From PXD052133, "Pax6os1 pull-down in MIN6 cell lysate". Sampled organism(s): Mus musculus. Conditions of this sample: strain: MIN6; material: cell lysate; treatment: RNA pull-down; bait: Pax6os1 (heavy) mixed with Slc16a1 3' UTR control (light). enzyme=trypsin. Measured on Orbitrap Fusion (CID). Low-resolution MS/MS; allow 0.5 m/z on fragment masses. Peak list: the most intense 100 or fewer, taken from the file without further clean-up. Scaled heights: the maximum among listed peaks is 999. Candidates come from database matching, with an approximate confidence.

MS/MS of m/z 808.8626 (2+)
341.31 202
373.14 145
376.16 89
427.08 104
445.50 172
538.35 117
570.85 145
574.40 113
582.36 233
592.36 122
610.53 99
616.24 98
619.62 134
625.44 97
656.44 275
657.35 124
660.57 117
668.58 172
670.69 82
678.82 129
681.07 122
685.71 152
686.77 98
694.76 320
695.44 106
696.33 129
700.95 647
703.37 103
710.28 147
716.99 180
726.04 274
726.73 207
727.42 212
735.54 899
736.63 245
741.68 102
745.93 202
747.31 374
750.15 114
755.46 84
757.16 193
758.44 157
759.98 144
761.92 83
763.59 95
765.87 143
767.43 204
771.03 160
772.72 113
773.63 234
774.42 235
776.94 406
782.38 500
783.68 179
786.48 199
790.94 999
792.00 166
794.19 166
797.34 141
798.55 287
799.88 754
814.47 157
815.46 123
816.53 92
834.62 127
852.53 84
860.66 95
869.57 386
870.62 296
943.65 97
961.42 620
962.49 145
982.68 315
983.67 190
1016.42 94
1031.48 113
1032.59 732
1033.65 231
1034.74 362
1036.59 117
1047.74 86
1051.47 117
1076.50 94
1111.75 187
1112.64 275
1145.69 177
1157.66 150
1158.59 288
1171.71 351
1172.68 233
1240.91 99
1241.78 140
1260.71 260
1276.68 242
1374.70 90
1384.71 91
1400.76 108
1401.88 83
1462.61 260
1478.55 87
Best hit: VEQDLAM(ox)GTDAEGEK(+8)
ID confidence: 0.99
Precursor error: -1.3 ppm; Explained intensity: 21%; Bonds covered: 8 of 14; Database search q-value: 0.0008; From protein: Syntaxin-binding protein 1 (Stxbp1, O08599); Residues: 368-382; Protein's organism: Mus musculus
Peak annotations: y3 (341.31); y8 (814.47); y9 (961.42); y10 (1032.59); y11 (1145.69); y12 (1260.71); y13++ (694.76); b10 (1076.50); b12 (1276.68); b7-NH3 (786.48); y6 or b6 (656.44); precursor-H2O++ (799.88); y9 M+1 (962.49); y10 M+1 (1033.65)